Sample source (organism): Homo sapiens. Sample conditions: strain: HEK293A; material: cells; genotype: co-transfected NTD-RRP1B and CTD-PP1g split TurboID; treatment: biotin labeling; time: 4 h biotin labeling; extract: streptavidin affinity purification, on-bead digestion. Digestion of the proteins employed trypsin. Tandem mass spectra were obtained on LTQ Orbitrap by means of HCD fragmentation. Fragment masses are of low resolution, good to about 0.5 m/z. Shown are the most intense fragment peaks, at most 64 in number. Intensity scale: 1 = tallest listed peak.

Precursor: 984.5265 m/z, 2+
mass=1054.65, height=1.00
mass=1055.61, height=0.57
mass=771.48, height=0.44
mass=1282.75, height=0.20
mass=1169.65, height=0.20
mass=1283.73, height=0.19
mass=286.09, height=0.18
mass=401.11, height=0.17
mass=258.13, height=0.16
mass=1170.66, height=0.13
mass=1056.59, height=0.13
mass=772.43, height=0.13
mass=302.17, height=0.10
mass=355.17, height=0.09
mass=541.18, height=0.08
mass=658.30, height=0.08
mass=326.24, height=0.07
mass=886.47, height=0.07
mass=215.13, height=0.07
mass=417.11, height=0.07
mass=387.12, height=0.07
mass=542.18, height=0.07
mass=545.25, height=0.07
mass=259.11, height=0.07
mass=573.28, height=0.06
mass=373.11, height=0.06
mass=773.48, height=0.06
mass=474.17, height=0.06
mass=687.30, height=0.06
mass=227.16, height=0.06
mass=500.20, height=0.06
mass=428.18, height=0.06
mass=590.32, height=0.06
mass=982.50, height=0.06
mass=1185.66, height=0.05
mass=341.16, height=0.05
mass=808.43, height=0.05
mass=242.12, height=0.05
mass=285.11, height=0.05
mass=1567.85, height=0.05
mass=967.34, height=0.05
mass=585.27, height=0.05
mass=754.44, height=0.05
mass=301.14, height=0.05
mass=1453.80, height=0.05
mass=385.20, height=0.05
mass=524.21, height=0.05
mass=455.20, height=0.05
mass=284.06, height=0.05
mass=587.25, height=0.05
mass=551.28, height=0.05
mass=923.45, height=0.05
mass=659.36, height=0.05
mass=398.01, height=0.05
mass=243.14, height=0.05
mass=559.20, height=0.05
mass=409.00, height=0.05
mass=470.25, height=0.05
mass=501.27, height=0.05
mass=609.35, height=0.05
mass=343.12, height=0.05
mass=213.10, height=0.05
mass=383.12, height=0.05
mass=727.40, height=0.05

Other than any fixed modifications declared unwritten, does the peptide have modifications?
The answer is no.

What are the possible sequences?
VWDDGIIDPADTRLVLGL [98%]

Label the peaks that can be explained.
302.17 y3; 771.48 y7; 1054.65 y10; 1169.65 y11; 585.27 y11 2+; 1282.75 y12; 286.09 b2; 401.11 b3; 573.28 b5; 285.11 y3-NH3; 754.44 y7-NH3; 383.12 b3-H2O; 258.13 a2; 373.11 a3; 545.25 a5; 658.30 a6; 772.43 y7 13C; 1055.61 y10 13C; 1170.66 y11 13C; 1283.73 y12 13C

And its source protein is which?
Methylcrotonoyl-CoA carboxylase beta chain, mitochondrial (MCCC2, Q9HCC0), residues 526 to 543.

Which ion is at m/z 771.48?
The ion y7 gives the peak at m/z 771.48; it corresponds to the last 7 residues (TRLVLGL), charge 1+.

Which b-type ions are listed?
b2, b3 and b5.

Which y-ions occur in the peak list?
y3, y7, y10, y11 and y12.